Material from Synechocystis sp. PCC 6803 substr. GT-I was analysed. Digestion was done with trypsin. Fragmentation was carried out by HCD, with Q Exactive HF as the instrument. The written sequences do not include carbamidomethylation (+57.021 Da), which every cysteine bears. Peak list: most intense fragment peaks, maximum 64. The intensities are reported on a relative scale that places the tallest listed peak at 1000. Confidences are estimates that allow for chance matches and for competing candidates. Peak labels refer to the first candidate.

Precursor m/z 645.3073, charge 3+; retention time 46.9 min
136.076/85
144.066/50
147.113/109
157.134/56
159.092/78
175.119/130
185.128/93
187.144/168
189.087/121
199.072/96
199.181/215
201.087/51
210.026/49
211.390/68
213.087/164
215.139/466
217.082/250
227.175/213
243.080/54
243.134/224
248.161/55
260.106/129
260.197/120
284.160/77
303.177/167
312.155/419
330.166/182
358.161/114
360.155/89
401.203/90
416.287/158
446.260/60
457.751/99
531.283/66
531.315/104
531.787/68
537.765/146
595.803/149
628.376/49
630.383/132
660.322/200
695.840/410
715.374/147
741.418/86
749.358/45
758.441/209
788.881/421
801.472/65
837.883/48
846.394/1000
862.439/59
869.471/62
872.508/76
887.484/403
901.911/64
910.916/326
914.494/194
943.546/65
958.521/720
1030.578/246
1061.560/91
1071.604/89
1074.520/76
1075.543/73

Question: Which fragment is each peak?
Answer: {"y1+": 175.119, "y6+": 749.358, "y10++": 595.803, "y11++": 660.322, "y12++": 695.840, "y13++": 788.881, "y14++": 846.394, "y15++": 910.916, "b2+": 243.134, "b3+": 358.161, "y14-NH3++": 837.883, "y15-H2O++": 901.911, "a2+": 215.139, "a3+": 330.166, "imm. W": 159.092}

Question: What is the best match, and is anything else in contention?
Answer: LEDWAEAVRDCTEAIR (very high)

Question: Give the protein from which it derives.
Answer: Slr0151 protein (slr0151, P74450), residues 198 to 213.

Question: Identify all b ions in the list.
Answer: b2 and b3.

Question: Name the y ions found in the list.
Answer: y1, y6, y10, y11, y12, y13, y14 and y15.